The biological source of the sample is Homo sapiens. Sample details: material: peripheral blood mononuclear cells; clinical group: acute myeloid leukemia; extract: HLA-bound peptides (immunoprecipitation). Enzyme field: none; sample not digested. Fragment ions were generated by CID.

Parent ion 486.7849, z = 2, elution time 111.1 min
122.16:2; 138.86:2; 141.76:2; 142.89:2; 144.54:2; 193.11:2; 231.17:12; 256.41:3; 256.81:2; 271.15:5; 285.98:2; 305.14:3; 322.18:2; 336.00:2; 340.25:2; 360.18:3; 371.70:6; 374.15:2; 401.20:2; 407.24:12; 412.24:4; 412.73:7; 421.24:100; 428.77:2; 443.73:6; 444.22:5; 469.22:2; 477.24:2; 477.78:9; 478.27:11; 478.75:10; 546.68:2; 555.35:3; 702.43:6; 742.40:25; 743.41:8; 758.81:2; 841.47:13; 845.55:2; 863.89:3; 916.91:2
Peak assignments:
b8²⁺	421.24
b7	742.40
b8	841.47
y2	231.17
prec-NH3²⁺	478.27
prec-H2O²⁺	477.78
b8-NH3²⁺	412.73
b7²⁺	371.70
y7	702.43
b2	271.15
b8-H2O²⁺	412.24
y6	555.35
Peptide matches:
  NRFGPGLVI (prob. 0.90)
Molecular formula: C45H73N13O11; Calculated monoisotopic mass: 971.5553 Da; Error: -0.0 ppm; Bonds covered: 4 of 8; Species: Homo sapiens; Neutral mass: 971.555 Da